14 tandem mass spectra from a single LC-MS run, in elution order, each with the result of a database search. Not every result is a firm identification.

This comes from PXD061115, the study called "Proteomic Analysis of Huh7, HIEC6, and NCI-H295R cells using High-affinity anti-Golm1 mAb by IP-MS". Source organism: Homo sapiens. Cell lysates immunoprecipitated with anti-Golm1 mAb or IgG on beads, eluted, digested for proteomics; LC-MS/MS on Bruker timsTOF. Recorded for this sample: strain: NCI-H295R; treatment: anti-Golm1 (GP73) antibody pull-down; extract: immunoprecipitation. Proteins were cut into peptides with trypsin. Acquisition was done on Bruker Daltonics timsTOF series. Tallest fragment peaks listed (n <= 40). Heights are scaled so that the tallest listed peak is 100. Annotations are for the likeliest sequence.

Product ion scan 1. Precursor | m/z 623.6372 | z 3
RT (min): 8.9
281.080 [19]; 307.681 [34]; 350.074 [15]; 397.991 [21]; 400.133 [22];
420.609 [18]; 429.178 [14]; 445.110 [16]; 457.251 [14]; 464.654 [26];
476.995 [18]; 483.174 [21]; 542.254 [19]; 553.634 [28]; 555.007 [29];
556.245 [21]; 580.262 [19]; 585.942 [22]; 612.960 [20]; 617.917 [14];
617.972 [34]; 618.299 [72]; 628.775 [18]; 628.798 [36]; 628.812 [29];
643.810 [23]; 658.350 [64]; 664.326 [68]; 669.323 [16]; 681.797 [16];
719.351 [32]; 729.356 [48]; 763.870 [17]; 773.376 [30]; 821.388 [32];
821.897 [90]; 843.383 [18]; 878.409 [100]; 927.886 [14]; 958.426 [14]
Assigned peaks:
y6: 658.350
y7: 773.376
y11^2: 628.812
y12^2: 664.326
y14^2: 763.870
y15^2: 821.388
y16^2: 878.409
y16^3: 585.942
b5: 542.254
y13-H2O^2: 719.351
Possible peptides:
1) LNDAQAPKEEDNN[+0.9840]KPGK (prob. 35%)
2) LNDAQAPKEEDN[+0.9840]NKPGK (prob. 30%)
3) none of these (prob. 35%)
Positional isomers that this scan does not fully resolve.

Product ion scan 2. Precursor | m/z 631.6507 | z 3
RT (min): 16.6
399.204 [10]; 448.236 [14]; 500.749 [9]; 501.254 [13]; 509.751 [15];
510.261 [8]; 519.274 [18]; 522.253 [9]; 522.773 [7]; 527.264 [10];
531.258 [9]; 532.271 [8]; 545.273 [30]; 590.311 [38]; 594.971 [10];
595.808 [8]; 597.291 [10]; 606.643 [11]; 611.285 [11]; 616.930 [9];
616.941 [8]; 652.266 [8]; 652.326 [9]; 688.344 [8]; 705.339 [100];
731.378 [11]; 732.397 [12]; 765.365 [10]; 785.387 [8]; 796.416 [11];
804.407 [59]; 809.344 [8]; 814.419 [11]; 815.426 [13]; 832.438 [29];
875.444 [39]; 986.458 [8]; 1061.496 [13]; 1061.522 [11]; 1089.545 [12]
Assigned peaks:
y4: 448.236
y5: 519.274
y6: 590.311
y7: 705.339
y8: 804.407
y9: 875.444
y10^2: 531.258
b8: 832.438
b9^2: 509.751
b10: 1089.545
b10^2: 545.273
b12^2: 652.326
y10-H2O^2: 522.253
b8-H2O: 814.419
b9-H2O^2: 500.749
b15-NH3^2: 765.365
Possible peptides:
1) TLKGETTTE[+57.0215]AVDAATAEK (prob. 40%)
2) none of these (prob. 60%)

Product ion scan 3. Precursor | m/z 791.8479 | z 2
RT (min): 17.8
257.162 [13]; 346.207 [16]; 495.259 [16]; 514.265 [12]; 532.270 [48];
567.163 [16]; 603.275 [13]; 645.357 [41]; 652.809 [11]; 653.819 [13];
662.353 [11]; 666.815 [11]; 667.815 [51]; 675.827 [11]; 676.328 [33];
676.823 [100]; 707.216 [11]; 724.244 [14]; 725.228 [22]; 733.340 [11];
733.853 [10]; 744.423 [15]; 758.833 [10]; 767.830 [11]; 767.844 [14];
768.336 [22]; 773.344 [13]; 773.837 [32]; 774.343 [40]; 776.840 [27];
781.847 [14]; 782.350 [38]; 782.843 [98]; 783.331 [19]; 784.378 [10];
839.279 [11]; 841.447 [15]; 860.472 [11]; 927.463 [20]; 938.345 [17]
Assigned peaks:
y3: 346.207
y5: 532.270
y6: 645.357
y7: 744.423
b5: 567.163
b7: 725.228
b8: 839.279
b9: 938.345
y2-H2O: 257.162
y5-H2O: 514.265
y8-NH3: 841.447
b7-H2O: 707.216
precursor-H2O^2: 782.843
precursor-NH3^2: 783.331
Possible peptides:
1) DDPSQSANVLGEAQK with an aluminium ion in place of three protons (+23.958 Da) (unlocalised) (prob. 40%)
2) none of these (prob. 60%)

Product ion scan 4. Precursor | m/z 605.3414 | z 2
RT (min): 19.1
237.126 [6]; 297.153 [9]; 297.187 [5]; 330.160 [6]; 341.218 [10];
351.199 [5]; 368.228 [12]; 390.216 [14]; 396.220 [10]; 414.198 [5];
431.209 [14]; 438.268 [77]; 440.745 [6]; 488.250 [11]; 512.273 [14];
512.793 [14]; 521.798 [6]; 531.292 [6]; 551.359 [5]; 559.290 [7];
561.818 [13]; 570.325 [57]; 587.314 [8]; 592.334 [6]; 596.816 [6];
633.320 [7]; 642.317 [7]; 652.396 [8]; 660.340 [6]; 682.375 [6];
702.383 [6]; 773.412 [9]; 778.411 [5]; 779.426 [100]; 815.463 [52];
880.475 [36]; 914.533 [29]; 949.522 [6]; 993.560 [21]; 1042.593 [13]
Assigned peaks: none
Possible peptides: none found

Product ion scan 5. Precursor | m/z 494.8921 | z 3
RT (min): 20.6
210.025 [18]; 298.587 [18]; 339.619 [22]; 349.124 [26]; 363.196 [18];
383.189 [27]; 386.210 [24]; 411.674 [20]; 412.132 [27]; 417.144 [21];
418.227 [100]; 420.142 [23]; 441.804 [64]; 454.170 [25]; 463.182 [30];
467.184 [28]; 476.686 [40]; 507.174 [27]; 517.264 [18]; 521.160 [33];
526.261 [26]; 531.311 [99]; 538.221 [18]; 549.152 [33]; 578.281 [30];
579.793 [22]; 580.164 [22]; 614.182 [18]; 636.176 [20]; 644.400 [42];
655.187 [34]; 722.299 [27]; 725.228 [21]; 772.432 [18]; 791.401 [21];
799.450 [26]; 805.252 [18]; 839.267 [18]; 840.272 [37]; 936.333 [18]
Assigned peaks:
y4: 418.227
y5: 531.311
y6: 644.400
b7: 725.228
b8: 839.267
b5-H2O: 549.152
b6-H2O: 636.176
Possible peptides:
1) DDPSQSANLLAEAK plus an aluminium ion in place of three protons (+23.958 Da), site not determined (prob. 40%)
2) none of these (prob. 60%)

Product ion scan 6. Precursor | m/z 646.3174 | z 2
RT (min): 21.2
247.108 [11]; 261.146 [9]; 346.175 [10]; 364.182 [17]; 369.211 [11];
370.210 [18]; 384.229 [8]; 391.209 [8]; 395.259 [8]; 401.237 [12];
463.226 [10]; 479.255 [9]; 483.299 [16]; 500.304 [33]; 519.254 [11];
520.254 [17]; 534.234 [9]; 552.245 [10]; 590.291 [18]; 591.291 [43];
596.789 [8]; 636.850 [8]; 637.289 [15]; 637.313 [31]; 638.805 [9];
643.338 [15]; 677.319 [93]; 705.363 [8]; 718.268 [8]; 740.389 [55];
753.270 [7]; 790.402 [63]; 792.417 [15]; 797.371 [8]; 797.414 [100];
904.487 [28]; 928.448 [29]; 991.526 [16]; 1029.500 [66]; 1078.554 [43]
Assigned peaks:
y2: 261.146
y5: 643.338
y6: 740.389
y7: 797.414
y8: 928.448
y9: 1029.500
y10^2: 596.789
b3: 364.182
b5: 552.245
b3-H2O: 346.175
b5-H2O: 534.234
precursor-H2O^2: 637.313
Possible peptides:
1) VYTMGPPREEL (prob. 99%)

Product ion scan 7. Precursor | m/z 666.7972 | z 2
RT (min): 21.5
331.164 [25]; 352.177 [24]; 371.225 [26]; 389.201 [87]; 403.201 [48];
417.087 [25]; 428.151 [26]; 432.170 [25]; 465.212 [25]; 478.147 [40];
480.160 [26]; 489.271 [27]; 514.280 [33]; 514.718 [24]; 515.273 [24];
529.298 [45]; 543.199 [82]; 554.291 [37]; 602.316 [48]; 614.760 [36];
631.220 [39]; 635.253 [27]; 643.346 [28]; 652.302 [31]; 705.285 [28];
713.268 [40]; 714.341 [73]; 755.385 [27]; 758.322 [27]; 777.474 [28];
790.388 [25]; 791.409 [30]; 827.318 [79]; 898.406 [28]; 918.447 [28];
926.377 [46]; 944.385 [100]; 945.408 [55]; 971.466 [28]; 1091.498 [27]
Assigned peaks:
y4: 389.201
y6: 602.316
y8: 790.388
y9: 918.447
b5: 543.199
b9: 944.385
b7-H2O: 713.268
b8-H2O: 827.318
b9-H2O: 926.377
Possible peptides:
1) DDPSQSTNVLGEA (prob. 80%)
2) none of these (prob. 20%)

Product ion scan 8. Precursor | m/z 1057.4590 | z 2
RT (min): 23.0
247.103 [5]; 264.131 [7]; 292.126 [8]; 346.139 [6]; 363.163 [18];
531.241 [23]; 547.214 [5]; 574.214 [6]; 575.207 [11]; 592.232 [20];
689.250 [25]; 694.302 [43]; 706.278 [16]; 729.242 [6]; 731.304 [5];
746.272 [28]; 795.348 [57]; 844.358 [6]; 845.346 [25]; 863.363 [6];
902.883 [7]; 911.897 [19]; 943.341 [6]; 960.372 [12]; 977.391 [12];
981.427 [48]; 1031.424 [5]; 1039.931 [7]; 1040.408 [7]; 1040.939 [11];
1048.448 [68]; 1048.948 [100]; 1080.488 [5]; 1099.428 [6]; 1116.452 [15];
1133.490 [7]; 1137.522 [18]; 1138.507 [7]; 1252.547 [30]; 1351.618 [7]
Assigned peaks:
y5: 531.241
y6: 694.302
y7: 795.348
y8: 981.427
y9: 1080.488
y10: 1137.522
y11: 1252.547
y12: 1351.618
y17^2: 911.897
b2: 292.126
b3: 363.163
b5: 592.232
b6: 706.278
b9: 977.391
b11: 1133.490
y17-H2O^2: 902.883
b3-NH3: 346.139
b5-NH3: 575.207
b6-NH3: 689.250
b7-NH3: 746.272
b8-H2O: 844.358
b8-NH3: 845.346
b9-NH3: 960.372
b11-NH3: 1116.452
a2: 264.131
precursor-H2O^2: 1048.448
precursor-NH3^2: 1048.948
Possible peptides:
1) QYANDNGVDGVWTYD[-18.0106]DATK (prob. 30%)
2) QYANDNGVDGVWTYDD[-18.0106]ATK (prob. 30%)
3) QYANDNGVDGVWTYDDAT[-18.0106]K (prob. 25%)
Positional isomers that this scan does not fully resolve.

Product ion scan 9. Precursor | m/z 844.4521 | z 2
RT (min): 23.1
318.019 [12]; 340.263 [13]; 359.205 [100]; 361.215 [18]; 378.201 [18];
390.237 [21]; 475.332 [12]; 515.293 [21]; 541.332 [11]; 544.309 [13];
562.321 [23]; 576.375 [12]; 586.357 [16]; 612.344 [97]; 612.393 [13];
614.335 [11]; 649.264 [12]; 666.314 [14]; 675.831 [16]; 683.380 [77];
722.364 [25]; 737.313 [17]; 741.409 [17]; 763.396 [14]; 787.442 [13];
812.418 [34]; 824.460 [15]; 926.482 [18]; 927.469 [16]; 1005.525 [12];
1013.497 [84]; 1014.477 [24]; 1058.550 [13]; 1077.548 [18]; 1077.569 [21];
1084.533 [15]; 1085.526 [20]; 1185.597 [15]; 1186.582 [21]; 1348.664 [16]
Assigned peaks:
y3: 359.205
y5: 515.293
y12: 1185.597
y13: 1348.664
b3: 340.263
y13-NH3^2: 666.314
y14-H2O^2: 722.364
Possible peptides:
1) LLIYSASN[-17.0265]LQSGVPSR (prob. 25%)
2) LLIYSASNLQ[-17.0265]SGVPSR (prob. 10%)
3) none of these (prob. 65%)
Positional isomers that this scan does not fully resolve.

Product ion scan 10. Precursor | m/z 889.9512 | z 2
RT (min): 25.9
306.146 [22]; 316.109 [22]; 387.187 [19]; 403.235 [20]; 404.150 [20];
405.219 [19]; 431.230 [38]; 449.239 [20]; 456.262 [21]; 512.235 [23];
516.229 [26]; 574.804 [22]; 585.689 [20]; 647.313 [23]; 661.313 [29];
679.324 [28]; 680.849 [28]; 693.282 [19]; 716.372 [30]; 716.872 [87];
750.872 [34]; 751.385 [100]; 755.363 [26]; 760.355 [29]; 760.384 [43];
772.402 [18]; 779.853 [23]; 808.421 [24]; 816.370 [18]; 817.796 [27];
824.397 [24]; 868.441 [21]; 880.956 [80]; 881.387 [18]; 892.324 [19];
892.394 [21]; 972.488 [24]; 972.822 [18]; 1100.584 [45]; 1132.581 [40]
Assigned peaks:
y6: 647.313
y9: 972.488
y10: 1100.584
b4: 449.239
b6: 679.324
b10: 1132.581
b12^2: 680.849
b13^2: 716.372
b15^2: 824.397
y5-H2O: 516.229
b4-H2O: 431.230
b6-H2O: 661.313
b14-H2O^2: 750.872
b14-NH3^2: 751.385
precursor-H2O^2: 880.956
int. IDAS: 387.187
Possible peptides:
1) TFTVTEKPEVIDASEL (prob. 85%)
2) none of these (prob. 15%)

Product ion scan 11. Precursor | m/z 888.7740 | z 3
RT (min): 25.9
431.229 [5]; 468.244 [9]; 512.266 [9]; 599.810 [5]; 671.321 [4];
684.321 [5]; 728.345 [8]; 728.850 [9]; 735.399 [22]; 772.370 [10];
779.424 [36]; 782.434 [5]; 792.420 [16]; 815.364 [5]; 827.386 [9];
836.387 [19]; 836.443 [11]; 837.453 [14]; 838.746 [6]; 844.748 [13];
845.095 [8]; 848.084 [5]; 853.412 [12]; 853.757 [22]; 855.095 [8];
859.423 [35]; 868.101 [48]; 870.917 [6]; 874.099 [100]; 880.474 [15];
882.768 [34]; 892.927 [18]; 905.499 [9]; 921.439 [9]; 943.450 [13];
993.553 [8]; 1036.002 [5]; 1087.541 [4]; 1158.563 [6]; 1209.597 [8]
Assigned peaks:
y4: 512.266
y7: 779.424
y8: 880.474
y9: 993.553
y23^3: 855.095
b13^2: 728.345
b15^2: 836.387
b16^2: 892.927
b17^2: 943.450
b4-H2O: 431.229
b12-NH3^2: 684.321
b15-H2O^2: 827.386
precursor-H2O^3: 882.768
b13^2 13C: 728.850
Possible peptides:
1) TFTVTEKPEVIDASELTPAVTTYK plus an aluminium ion in place of three protons (+23.958 Da), site not determined (prob. 40%)
2) none of these (prob. 60%)

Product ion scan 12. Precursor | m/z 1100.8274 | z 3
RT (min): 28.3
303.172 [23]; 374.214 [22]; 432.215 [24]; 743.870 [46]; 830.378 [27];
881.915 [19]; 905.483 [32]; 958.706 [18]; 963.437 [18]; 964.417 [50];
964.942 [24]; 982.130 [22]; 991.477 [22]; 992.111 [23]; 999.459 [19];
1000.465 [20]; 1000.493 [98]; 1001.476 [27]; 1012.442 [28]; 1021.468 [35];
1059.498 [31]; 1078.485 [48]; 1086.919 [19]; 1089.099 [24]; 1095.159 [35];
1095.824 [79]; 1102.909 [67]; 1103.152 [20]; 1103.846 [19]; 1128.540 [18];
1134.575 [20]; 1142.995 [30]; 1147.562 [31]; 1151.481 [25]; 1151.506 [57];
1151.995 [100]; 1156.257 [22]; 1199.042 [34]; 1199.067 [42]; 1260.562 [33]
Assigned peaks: none
Possible peptides: not identified

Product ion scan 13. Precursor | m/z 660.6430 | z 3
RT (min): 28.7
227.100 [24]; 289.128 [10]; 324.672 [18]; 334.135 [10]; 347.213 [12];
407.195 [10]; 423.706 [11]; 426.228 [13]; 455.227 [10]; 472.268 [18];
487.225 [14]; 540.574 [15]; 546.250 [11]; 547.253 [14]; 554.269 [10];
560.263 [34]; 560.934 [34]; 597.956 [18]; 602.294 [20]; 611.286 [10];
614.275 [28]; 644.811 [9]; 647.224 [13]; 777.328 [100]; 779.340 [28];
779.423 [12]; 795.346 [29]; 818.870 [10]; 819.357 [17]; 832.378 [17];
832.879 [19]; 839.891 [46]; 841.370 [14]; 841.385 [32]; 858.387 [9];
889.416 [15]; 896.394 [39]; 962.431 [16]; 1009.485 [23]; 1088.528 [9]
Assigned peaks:
y7: 795.346
y8: 896.394
y9: 1009.485
y11^2: 602.294
b7: 777.328
y10-H2O: 1088.528
b6-NH3: 647.224
int. ADF: 334.135
Possible peptides:
1) DAIPENLPPLTADFAEDK plus an aluminium ion in place of three protons (+23.958 Da), site not determined (prob. 40%)
2) none of these (prob. 60%)

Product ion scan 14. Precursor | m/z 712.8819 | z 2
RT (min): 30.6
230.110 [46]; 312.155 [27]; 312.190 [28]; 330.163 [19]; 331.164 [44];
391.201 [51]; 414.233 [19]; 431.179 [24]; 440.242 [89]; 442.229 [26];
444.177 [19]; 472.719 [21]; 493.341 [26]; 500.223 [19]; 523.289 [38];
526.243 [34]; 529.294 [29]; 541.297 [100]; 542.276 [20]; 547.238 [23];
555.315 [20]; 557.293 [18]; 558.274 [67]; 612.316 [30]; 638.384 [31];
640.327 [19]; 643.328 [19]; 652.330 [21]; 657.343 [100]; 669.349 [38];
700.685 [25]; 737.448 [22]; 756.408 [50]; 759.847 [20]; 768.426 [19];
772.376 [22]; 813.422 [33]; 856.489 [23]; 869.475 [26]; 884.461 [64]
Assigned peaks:
y2: 230.110
y3: 331.164
y5: 541.297
y7: 669.349
y8: 768.426
b3: 330.163
b5: 558.274
b6: 657.343
b7: 756.408
b8: 813.422
b9: 884.461
y5-H2O: 523.289
y7-NH3: 652.330
b3-H2O: 312.155
int. PLT: 312.190
Possible peptides:
1) DTIIDVVGAPLTPN (prob. 99%)